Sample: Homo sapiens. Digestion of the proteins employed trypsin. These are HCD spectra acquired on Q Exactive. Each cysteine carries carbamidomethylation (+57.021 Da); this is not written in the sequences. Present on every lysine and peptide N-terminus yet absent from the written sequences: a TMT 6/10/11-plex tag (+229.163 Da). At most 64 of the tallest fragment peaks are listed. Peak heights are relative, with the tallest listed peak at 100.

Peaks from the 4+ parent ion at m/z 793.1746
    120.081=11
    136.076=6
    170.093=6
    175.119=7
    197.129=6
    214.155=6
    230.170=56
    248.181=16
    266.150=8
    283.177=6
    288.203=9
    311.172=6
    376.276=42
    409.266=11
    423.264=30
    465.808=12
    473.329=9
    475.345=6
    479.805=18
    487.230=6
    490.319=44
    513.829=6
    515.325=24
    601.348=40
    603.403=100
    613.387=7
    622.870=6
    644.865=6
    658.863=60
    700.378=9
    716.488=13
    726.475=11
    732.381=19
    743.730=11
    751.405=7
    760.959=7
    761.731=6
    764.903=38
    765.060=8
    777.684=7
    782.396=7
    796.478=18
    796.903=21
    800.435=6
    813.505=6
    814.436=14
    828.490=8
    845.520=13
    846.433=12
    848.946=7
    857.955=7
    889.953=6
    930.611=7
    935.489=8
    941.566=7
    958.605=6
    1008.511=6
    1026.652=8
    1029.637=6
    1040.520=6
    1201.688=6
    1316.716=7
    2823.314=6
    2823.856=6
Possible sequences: {"RLFAQLAGDDM[+15.9949]EVSATELM[+15.9949]NILNK": "secure"}
Molecular formula: C131[13C]8H231N33[15N]2O44S2
Monoisotopic mass: 3168.6565 Da
Backbone bonds with an ion: 14 of 23
Protein's organism: Homo sapiens
Precursor neutral mass: 3168.669 Da
Order not fixed by the main ion series: R1-Q5, G8-D9, A15-E17, L18-N20
Explained peaks:
603.403  y3
658.863  b10 2+
230.170  cleaved tag
490.319  y2
376.276  y1
601.348  b9 2+
423.264  b5 2+
515.325  b7 2+
796.903  b12 2+
732.381  b11 2+
479.805  b6 2+
845.520  b5
716.488  y4
846.433  b13 2+
120.081  immonium F
828.490  b5-NH3
1026.652  y7-CH4SO
1316.716  b10
930.611  a6
889.953  b14 2+
1029.637  b7
813.505  y5-NH3
958.605  b6
1201.688  b9
1040.520  b17 2+